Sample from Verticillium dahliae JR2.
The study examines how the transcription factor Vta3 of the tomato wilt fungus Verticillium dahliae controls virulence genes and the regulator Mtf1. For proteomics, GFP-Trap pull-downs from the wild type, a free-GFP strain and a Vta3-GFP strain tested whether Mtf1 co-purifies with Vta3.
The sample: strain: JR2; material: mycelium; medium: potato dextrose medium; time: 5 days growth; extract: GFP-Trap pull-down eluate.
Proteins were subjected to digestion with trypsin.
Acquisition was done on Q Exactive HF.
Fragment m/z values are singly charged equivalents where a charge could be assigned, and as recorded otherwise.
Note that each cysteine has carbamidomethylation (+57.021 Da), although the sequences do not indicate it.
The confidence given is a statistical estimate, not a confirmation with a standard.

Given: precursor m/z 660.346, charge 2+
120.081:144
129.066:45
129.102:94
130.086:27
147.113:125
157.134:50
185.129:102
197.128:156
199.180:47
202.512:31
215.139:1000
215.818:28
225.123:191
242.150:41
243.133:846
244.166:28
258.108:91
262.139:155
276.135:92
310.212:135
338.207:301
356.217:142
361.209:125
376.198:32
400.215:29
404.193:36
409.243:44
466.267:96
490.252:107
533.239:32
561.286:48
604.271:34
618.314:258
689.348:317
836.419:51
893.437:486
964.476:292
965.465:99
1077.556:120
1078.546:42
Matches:
* ELLAGFAGAEVDK - 99%
Modifications: none; Formula: C59H94N14O20; Monoisotopic mass: 1318.6769 Da; Matched intensity: 88%; Backbone bonds with an ion: 11 of 12; Source protein: CipC protein (BJF96_g9364, A0AA44W9M4); Measured neutral mass: 1318.677 Da; Order not shown by the fragments: E1-L2
Fragment matches:
147.113 → y1
262.139 → y2
361.209 → y3
490.252 → y4
561.286 → y5
618.314 → y6
689.348 → y7
836.419 → y8
893.437 → y9
964.476 → y10
1077.556 → y11
243.133 → b2
356.217 → b3
129.102 → y1-H2O
130.086 → y1-NH3
225.123 → b2-H2O
338.207 → b3-H2O
409.243 → b4-H2O
466.267 → b5-H2O
215.139 → a2
129.066 → internal AG
157.134 → internal LA-CO
185.129 → internal LA
242.150 → internal LAG
258.108 → internal GAE
276.135 → internal AGF
120.081 → Imm-F